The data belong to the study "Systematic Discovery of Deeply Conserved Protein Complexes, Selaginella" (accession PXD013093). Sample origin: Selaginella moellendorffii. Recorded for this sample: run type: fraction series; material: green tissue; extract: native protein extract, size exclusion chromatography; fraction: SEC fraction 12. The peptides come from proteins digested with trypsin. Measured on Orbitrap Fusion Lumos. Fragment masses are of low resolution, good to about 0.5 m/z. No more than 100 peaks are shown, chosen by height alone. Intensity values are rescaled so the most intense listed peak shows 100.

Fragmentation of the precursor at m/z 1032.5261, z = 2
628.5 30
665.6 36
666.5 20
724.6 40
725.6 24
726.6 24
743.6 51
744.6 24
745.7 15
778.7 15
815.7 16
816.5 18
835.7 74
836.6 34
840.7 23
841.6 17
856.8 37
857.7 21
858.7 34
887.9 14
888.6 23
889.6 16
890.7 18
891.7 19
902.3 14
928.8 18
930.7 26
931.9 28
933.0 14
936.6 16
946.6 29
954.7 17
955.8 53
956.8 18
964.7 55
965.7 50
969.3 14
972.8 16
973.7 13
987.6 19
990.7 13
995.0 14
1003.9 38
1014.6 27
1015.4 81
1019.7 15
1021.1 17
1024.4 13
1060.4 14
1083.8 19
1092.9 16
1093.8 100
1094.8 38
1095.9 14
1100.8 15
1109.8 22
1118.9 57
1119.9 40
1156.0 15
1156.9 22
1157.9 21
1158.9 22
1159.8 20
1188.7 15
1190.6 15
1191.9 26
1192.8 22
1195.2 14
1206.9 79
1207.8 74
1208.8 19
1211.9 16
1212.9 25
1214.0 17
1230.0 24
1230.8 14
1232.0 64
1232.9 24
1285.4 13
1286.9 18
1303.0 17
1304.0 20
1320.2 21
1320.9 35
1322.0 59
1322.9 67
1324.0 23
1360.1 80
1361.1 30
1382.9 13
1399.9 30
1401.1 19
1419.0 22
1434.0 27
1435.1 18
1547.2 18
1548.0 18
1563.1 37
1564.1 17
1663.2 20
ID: TTAEVENLLEEGIFEIEK
How sure: 99%
Modified residues: none
Formula: C91H146N20O34
Precursor error: +3.2 ppm
Matched intensity: 31%
Measured neutral mass: 2063.038 Da
Order not fixed by the main ion series: A3-V5, N7-L8, F14-K18
What each peak is:
| m/z | ion |
|---|---|
| 665.6 | y5 |
| 666.5 | y5+i |
| 778.7 | y6 |
| 835.7 | y7 |
| 836.6 | y7+i |
| 840.7 | b8-H2O |
| 858.7 | b8 |
| 931.9 | y16(2+) |
| 954.7 | b9-NH3 |
| 964.7 | y8 |
| 1083.8 | b10-NH3 |
| 1093.8 | y9 |
| 1094.8 | y9+i |
| 1100.8 | b10 |
| 1206.9 | y10 |
| 1207.8 | y10+i |
| 1211.9 | b11-H2O |
| 1286.9 | b12 |
| 1382.9 | b13-NH3 |
| 1399.9 | b13 |
| 1401.1 | b13+i |
| 1434.0 | y12 |
| 1435.1 | y12+i |
| 1563.1 | y13 |
| 1564.1 | y13+i |